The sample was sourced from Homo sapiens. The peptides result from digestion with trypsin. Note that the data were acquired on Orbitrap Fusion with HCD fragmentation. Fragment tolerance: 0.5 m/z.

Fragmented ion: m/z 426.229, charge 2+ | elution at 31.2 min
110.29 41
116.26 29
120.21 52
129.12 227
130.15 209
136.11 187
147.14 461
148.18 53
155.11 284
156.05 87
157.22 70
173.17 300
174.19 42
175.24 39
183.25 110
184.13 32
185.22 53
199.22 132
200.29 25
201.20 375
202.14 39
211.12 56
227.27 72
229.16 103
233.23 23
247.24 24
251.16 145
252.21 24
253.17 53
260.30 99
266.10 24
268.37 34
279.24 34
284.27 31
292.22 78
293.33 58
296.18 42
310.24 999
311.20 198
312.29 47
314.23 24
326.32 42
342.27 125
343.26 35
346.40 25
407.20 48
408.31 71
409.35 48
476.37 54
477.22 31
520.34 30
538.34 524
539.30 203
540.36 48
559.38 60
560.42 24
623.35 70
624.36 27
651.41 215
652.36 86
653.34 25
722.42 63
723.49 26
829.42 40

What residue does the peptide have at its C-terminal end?
Lysine (K)

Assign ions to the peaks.
147.14	y1
310.24	y2
538.34	y4
651.41	y5
722.42	y6
201.20	b2
314.23	b3
129.12	y1-18
292.22	y2-18
407.20	y3-18
408.31	y3-17
520.34	y4-18
183.25	b2-18
296.18	b3-18
173.17	a2
136.11	immonium Y
539.30	y4 iso1
652.36	y5 iso1
723.49	y6 iso1

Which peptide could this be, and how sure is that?
1. EALLDYK | firm, 99%

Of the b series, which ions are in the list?
b2 and b3.

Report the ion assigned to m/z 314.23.
Ion: b3. m/z: 314.23. Corresponds to the first 3 residues (EAL), charge 1+.

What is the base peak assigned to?
Ion: y2. m/z: 310.24. Corresponds to the last 2 residues (YK), charge 1+.